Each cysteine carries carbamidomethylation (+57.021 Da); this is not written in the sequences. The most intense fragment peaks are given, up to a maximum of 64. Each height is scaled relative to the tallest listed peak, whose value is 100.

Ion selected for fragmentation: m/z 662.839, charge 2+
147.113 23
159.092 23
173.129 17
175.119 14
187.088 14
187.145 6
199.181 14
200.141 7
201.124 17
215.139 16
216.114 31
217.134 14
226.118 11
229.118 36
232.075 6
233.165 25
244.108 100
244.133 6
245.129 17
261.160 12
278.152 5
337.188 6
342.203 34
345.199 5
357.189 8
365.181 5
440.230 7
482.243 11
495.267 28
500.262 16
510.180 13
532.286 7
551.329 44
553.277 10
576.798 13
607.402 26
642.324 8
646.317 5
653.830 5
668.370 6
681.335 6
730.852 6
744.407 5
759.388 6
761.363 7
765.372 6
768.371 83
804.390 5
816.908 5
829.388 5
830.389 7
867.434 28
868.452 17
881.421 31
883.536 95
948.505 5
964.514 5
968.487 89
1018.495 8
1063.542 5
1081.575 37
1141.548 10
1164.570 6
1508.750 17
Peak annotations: 147.113 is y(1) +K; 278.152 is y(2) +M; 482.243 is y(4) +GF; 553.277 is y(5) +A; 681.335 is y(6) +Q; 768.371 is y(7) +S; 867.434 is y(8) +V; 968.487 is y(9) +T; 1081.575 is y(10) +L; 244.108 is b(2) +GW; 357.189 is b(3) +L; 532.286 is y(10)-H2O^2; 440.230 is b(4)-H2O; 216.114 is a(2); 653.830 is p-H2O^2; 173.129 is internal TV-CO; 187.145 is internal LT-CO; 201.124 is internal TV; 215.139 is internal LT; 159.092 is immonium W
Possible sequences:
  GWLTVSQAGFMK (confident, 99%)
Modified residues: none
Formula: C61H93N15O16S
Calculated monoisotopic mass: 1323.6645 Da
Bond coverage: 9 of 11
Protein's organism: Nematostella vectensis
Order not fixed by the main ion series: G1-W2, G9-F10

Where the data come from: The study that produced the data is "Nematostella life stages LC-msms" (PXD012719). Sample: Nematostella vectensis. The digestion used trypsin. Mass spectrometer used: Q Exactive. Peaks come from MaxQuant's processed lists, in which most multiply charged fragments are given as 1+.